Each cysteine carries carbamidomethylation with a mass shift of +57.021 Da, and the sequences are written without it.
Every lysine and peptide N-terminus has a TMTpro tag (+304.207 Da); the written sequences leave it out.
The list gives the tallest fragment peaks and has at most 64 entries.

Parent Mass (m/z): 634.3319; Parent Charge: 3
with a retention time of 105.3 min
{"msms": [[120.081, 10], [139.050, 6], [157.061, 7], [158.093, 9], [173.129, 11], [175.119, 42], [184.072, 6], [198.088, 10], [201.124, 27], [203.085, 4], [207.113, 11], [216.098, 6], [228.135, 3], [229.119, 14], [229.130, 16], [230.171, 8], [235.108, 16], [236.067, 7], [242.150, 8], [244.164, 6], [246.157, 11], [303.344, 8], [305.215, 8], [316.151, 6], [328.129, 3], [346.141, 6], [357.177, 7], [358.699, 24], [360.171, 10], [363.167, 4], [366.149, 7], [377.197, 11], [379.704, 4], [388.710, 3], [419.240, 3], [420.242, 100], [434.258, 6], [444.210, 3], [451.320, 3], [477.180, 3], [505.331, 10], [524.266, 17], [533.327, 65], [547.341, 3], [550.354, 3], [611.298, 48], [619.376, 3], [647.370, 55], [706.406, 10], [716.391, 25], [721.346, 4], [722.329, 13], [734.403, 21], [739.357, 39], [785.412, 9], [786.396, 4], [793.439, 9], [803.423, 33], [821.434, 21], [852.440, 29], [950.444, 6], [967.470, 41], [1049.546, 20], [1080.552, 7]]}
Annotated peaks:
m/z 120.081: imm F
m/z 158.093: y1-NH3
m/z 173.129: internal SI-CO
m/z 175.119: y1
m/z 198.088: internal QS-H2O
m/z 201.124: internal SI
m/z 203.085: internal MA
m/z 207.113: internal SF-CO
m/z 216.098: internal QS
m/z 228.135: internal LN
m/z 229.119: internal ID
m/z 229.130: y2-NH3
m/z 235.108: internal SF
m/z 242.150: internal LQ
m/z 246.157: y2
m/z 305.215: tag ion
m/z 316.151: internal SID
m/z 357.177: internal DLQ
m/z 360.171: y3-NH3
m/z 363.167: internal QSF
m/z 366.149: internal SFM
m/z 377.197: y3
m/z 420.242: b1
m/z 444.210: internal DLQS
m/z 505.331: a2
m/z 524.266: y4
m/z 533.327: b2
m/z 611.298: y5
m/z 619.376: a3
m/z 647.370: b3
m/z 706.406: a4
m/z 716.391: b4-H2O
m/z 721.346: y6-H2O
m/z 722.329: y6-NH3
m/z 734.403: b4
m/z 739.357: y6
m/z 793.439: a5
m/z 803.423: b5-H2O
m/z 821.434: b5
m/z 852.440: y7
m/z 950.444: y8-NH3
m/z 967.470: y8
m/z 1049.546: b7
m/z 1080.552: y9
Assignment: DLNSSIDLQSFMAR (confidence 0.99)
Modified residues: only the fixed ones
Molecular formula: C75[13C]7H134N20[15N]2O27S
Monoisotopic mass: 1899.9685 Da
Error: +2.8 ppm
Intensity explained: 87%
Bond coverage: 13 of 13
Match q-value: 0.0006
Source protein: Ras/Rap GTPase-activating protein SynGAP (Syngap1, Q9QUH6)

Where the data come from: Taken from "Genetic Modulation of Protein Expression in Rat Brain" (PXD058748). The specimen is from Rattus norvegicus. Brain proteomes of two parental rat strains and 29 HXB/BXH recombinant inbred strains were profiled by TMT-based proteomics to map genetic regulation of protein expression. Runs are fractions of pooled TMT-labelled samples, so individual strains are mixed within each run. Conditions of this sample: material: whole brain. The proteins underwent trypsin digestion. Run on Orbitrap Fusion, fragmented with HCD.